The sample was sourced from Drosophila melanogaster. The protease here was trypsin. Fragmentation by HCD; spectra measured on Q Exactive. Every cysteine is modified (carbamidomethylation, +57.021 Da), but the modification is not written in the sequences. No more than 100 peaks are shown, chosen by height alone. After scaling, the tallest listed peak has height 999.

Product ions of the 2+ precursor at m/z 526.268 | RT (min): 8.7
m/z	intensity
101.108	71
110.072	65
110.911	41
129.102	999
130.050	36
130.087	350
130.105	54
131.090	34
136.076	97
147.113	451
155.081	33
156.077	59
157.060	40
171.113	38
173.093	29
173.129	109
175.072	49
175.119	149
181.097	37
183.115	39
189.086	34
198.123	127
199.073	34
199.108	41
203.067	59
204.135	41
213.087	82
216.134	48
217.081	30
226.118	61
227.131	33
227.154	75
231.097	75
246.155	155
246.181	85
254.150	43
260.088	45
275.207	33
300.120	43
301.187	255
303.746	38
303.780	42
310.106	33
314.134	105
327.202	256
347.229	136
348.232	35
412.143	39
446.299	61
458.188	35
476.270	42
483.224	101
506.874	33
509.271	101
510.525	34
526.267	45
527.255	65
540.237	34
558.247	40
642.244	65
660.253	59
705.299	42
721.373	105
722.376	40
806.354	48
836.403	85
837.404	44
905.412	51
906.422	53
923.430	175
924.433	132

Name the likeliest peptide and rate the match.
* KSDGSTETVK (very strong)

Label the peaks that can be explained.
a(1) at 101.11 | y(1)-H2O at 129.10 | y(1)-NH3 at 130.09 | y(1)-H2O iso1 at 130.11 | y(1)-NH3 iso1 at 131.09 | y(1) at 147.11 | b(2)-H2O at 198.12 | b(2)-NH3 at 199.11 | b(2) at 216.13 | y(2) at 246.18 | int. SDG at 260.09 | b(3)-NH3 at 314.13 | y(3) at 347.23 | y(3) iso1 at 348.23 | b(5)-NH3 at 458.19 | y(4) at 476.27 | p 2+ at 526.27 | b(6)-H2O at 558.25 | b(7) at 705.30 | y(7) at 721.37 | y(7) iso1 at 722.38 | b(8) at 806.35 | y(8) at 836.40 | y(8) iso1 at 837.40 | b(9) at 905.41 | b(9) iso1 at 906.42 | y(9) at 923.43 | y(9) iso1 at 924.43

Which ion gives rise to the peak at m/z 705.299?
Ion: b(7). m/z: 705.299. Corresponds to the first 7 residues (KSDGSTE), charge 1+.

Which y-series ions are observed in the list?
y1, y2, y3, y4, y7, y8 and y9.